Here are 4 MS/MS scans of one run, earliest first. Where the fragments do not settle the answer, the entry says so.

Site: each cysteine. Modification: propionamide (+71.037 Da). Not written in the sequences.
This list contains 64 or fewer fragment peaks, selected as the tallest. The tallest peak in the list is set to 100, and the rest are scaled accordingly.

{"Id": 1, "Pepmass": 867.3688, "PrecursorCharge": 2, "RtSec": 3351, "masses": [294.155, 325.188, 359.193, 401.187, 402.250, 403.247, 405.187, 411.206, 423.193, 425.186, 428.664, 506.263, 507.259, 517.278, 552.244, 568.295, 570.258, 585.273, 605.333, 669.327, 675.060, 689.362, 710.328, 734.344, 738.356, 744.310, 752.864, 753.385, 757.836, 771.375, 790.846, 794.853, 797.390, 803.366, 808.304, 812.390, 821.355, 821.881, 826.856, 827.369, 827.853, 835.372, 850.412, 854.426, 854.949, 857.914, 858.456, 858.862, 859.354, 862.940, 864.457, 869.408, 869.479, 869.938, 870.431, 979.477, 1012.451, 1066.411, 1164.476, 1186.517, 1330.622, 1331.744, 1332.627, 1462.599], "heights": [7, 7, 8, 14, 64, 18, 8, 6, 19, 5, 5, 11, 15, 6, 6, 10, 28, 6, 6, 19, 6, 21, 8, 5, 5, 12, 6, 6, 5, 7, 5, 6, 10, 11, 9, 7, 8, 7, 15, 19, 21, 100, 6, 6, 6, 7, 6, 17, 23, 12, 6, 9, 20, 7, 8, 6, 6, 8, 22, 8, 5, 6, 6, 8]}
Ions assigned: 423.193: y3 +EM[Oxidation]K | 570.258: y4 +F | 669.327: y5 +V | 797.390: y6 +Q | 1186.517: y9 +EME | 808.304: b6 | 1164.476: b9 +EQV | 359.193: y3-CH4SO | 405.187: y3-H2O | 506.263: y4-CH4SO | 552.244: y4-H2O | 605.333: y5-CH4SO | 835.372: prec-CH4SO++ | 858.862: prec-NH3++
Peptide: K[Formyl]MEMEMEQVFEM[Oxidation]K
Match probability: 0.30
Not ruled out: [Formyl]-KMEMEMEQVFEM[Oxidation]K (prob. 0.25)
Too few site-determining ions to place the modification firmly.
Precursor neutral mass: 1732.723 Da

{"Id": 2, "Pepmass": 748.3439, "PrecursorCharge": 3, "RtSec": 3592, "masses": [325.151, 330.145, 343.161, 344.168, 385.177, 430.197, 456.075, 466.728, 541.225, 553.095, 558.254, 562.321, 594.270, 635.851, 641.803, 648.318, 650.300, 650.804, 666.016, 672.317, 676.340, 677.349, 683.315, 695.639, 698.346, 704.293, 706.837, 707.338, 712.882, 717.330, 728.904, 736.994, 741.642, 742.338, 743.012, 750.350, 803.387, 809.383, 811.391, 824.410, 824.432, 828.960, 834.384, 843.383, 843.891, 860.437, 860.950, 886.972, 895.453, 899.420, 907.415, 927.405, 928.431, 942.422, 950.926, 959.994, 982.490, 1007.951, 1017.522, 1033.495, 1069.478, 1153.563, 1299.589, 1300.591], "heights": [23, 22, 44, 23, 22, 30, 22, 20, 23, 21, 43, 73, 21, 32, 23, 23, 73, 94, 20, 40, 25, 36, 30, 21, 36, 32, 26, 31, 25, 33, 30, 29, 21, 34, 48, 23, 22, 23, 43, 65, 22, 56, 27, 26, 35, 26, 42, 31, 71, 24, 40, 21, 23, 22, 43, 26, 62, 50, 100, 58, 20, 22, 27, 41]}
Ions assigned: 562.321: y5 | 677.349: y6 +D | 824.410: y7 +F | 895.453: y8 +A | 982.490: y9 +S | 1299.589: y12 +M[Oxidation]TS[Dehydrated] | 650.300: y12++ | 706.837: y13++ +L | 750.350: y14++ +S | 843.383: y16++ +AD | 907.415: y17++ +Q | 950.926: y18++ +S | 1007.951: y19++ +N | 343.161: b3 +DLN | 430.197: b4 +S | 558.254: b5 +Q | 1033.495: y10-H2O | 811.391: y16-CH4SO++ | 834.384: y16-H2O++ | 942.422: y18-NH3++ | 325.151: b3-H2O | 541.225: b5-NH3 | 927.405: b9-NH3 | 742.338: prec-H2O+++ | 650.804: y12++ 13C | 707.338: y13++ 13C | 843.891: y16++ 13C | 1300.591: y12 13C
Peptide: DLNSQADSLM[Oxidation]TS[Dehydrated]SAFDTSQVK
Match probability: 0.55
Not ruled out: DLNSQADSLM[Oxidation]T[Dehydrated]SSAFDTSQVK (prob. 0.35)
Too few site-determining ions to place the modification firmly.
Source protein: Spectrin alpha chain, non-erythrocytic 1 (SPTAN1, Q13813) | Protein positions: 1716-1736 | Taxon: Homo sapiens | Precursor neutral mass: 2242.010 Da

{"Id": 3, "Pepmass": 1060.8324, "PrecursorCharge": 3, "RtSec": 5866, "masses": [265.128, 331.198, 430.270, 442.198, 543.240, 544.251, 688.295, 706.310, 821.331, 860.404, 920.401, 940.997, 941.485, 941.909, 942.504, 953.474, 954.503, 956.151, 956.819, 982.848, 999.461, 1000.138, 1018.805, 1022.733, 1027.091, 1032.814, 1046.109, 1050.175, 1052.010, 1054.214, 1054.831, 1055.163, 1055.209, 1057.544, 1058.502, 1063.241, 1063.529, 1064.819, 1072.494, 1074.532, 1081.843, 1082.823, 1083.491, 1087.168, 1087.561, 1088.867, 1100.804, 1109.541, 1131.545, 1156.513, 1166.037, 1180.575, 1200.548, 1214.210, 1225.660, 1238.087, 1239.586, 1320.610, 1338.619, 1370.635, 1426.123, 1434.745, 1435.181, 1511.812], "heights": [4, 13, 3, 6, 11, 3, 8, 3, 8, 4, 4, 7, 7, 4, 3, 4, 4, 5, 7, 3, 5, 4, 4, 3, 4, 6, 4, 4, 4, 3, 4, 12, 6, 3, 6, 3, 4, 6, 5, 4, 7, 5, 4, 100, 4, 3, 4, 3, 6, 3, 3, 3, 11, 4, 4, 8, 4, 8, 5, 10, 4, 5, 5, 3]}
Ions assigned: 331.198: y3 +PSK | 430.270: y4 +V | 1180.575: y20++ | 1238.087: y21++ +D | 999.461: y25+++ | 442.198: b4 | 543.240: b5 +T | 706.310: b6 +Y | 821.331: b7 +D | 920.401: b8 +V | 953.474: y17-H2O++ | 688.295: b6-H2O | 1054.831: prec-H2O+++ | 1055.163: prec-NH3+++
Peptide: SPQETYDVYCYVDHLDGDVFHLT[Dehydrated]VPSK
Match probability: 0.10
Not ruled out: SPQETYDVYCYVDHLD[Dehydrated]GDVFHLTVPSK (prob. 0.10); SPQETYDVYCYVDHLDGD[Dehydrated]VFHLTVPSK (prob. 0.10); SPQETYDVYCYVD[Dehydrated]HLDGDVFHLTVPSK (prob. 0.10)
Too few site-determining ions to place the modification firmly.
Precursor neutral mass: 3179.475 Da

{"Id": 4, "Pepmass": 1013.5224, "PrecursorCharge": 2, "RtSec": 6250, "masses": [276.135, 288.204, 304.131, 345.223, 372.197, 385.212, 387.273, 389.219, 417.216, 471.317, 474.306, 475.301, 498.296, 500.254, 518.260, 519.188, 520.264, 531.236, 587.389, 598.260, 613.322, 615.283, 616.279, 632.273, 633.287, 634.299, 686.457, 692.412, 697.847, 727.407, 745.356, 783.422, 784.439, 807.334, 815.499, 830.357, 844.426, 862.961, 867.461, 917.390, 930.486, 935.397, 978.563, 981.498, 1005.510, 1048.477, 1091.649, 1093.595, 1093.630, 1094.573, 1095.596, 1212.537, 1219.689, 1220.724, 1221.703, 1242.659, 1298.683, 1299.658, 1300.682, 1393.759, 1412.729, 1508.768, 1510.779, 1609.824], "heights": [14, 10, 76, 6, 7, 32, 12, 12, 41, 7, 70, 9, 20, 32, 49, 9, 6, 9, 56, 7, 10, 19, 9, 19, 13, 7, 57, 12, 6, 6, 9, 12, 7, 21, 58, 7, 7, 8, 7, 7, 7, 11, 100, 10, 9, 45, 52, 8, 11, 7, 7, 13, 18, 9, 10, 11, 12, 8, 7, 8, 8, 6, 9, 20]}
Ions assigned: 288.204: y2 +IR | 387.273: y3 +V | 474.306: y4 +S | 587.389: y5 +L | 686.457: y6 +V | 815.499: y7 +E | 978.563: y8 +Y | 1091.649: y9 +I | 1219.689: y10 +Q | 1393.759: y11 +C | 1508.768: y12 +D | 1609.824: y13 +T | 304.131: b2 +[Formyl]-FQ | 417.216: b3 +L | 518.260: b4 +T | 633.287: b5 +D | 807.334: b6 +C | 935.397: b7 +Q | 1048.477: b8 +I | 500.254: b4-H2O | 615.283: b5-H2O | 917.390: b7-H2O | 276.135: a2 | 389.219: a3 | 519.188: int TDCQ
Peptide: [Formyl]-FQLTDCQIYEVLSVIR
Match probability: 0.90
Modifications: formylation on the N-terminus | Chemical formula: C91H144N22O28S | Precursor mass error: +3.0 ppm | Share of listed intensity explained: 68% | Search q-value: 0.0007 | Source protein: Dihydropyrimidinase-related protein 2 (DPYSL2, Q16555) | Protein positions: 174-189 | Taxon: Homo sapiens | Precursor neutral mass: 2025.030 Da

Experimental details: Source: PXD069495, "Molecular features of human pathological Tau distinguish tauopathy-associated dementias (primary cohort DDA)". Taxonomy: Homo sapiens. Protein cleavage by trypsin. What were the spectra measured on? timsTOF Pro.